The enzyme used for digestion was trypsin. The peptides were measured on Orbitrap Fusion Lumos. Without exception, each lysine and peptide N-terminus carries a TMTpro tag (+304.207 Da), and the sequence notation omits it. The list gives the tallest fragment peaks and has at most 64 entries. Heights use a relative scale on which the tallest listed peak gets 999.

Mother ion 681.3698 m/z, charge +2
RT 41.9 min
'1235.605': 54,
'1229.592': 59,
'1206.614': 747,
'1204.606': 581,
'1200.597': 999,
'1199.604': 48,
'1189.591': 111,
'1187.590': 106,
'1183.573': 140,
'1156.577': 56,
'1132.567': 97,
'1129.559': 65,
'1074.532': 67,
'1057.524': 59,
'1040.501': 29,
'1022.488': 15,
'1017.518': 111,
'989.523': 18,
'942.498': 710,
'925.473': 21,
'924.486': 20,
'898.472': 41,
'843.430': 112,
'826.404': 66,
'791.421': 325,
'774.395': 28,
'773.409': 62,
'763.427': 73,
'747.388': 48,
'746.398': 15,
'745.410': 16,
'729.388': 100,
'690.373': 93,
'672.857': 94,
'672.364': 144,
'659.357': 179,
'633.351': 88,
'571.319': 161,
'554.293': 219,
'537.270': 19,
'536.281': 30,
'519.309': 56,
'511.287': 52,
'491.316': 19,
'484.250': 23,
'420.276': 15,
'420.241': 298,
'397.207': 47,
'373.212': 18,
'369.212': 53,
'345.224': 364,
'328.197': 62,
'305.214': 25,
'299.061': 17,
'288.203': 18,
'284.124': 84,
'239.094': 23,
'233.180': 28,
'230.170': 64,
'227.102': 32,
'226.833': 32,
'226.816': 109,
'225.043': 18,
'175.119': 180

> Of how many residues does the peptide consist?
10 amino acid residues.

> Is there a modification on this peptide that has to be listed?
No, none.

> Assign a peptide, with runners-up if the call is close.
DVNGTPEGLR, 99%

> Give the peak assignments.
mz,ion
175.119,y(1)
288.203,y(2)
345.224,y(3)
571.319,y(5)
672.364,y(6)
729.388,y(7)
843.430,y(8)
942.498,y(9)
420.241,b(1)
519.309,b(2)
633.351,b(3)
690.373,b(4)
791.421,b(5)
1017.518,b(7)
1074.532,b(8)
328.197,y(3)-NH3
554.293,y(5)-NH3
826.404,y(8)-NH3
924.486,y(9)-H2O
925.473,y(9)-NH3
773.409,b(5)-H2O
774.395,b(5)-NH3
491.316,a(2)
763.427,a(5)
989.523,a(7)
672.857,p-NH3 2+
227.102,int. PE
284.124,int. PEG
397.207,int. PEGL
305.214,intact tag

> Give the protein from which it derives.
Peptidase, M16 family (Bd1078, Q6MNZ4), residues 202 to 211.

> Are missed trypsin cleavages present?
No missed sites.

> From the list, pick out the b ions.
b1, b2, b3, b4, b5, b7 and b8.